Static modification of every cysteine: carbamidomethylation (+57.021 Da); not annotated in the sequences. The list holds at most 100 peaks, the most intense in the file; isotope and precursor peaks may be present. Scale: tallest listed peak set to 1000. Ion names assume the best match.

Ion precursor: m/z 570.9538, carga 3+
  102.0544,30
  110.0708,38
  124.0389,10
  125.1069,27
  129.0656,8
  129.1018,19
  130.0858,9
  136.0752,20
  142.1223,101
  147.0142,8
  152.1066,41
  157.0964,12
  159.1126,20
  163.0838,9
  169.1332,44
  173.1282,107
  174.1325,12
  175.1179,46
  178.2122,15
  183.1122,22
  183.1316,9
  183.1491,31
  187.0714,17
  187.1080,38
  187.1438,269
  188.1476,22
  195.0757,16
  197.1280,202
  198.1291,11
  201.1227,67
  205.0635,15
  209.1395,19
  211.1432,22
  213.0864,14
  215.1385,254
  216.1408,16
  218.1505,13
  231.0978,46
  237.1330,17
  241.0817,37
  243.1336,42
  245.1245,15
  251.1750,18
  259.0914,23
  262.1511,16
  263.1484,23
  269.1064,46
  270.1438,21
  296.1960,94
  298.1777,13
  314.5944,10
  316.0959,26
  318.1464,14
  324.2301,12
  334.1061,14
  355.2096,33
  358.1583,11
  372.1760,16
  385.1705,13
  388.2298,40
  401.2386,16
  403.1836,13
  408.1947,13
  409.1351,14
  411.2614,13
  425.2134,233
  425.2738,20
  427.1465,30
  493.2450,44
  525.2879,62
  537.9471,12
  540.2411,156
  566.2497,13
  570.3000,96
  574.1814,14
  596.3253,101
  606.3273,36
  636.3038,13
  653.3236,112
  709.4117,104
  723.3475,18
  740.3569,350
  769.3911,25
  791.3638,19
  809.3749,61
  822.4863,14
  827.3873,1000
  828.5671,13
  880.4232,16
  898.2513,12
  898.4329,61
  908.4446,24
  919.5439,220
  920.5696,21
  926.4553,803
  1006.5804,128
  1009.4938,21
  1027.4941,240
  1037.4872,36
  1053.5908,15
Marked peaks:
- a(1), 102.0544
- imm(H), 110.0708
- y(1), 175.1179
- a(2), 231.0978
- b(2)-H2O, 241.0817
- b(2), 259.0914
- y(5)^2+, 263.1484
- y(7)^2+, 355.2096
- y(4), 388.2298
- b(4)-H2O, 427.1465
- y(5), 525.2879
- b(5)-H2O, 574.1814
- y(6), 596.3253
- y(7), 709.4117
- y(8), 822.4863
- y(9), 919.5439
- y(10), 1006.5804
Candidate sequences: {"EEEGM[Oxidation]LSPILAHGGVR": 0.99}
Mods: oxidation on M5; Molecular formula: C72H119N21O25S; Error: -0.6 ppm; Explained intensity: 15%; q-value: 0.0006; Order not fixed by the main ion series: E3-L6, G13-V15
Probably co-isolated: LTVSSLDYSR, charge 2, m/z 570.80; its peaks: b(2) 215.1385, y(2) 262.1511, b(4) 401.2386, y(3) 425.2134, y(4) 540.2411, y(5) 653.3236, y(6) 740.3569, y(7) 827.3873, y(8) 926.4553

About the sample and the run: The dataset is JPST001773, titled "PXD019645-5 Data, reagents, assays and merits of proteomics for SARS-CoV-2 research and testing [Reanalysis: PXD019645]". Deep-scale proteomes of cell line models used in SARS-CoV-2 research (Calu-3, Caco-2, ACE2-transfected A549, Vero E6) and proteome changes upon viral infection of Vero E6 cells, reanalysed here. The proteins had been digested by trypsin. The instrument was Orbitrap Fusion Lumos.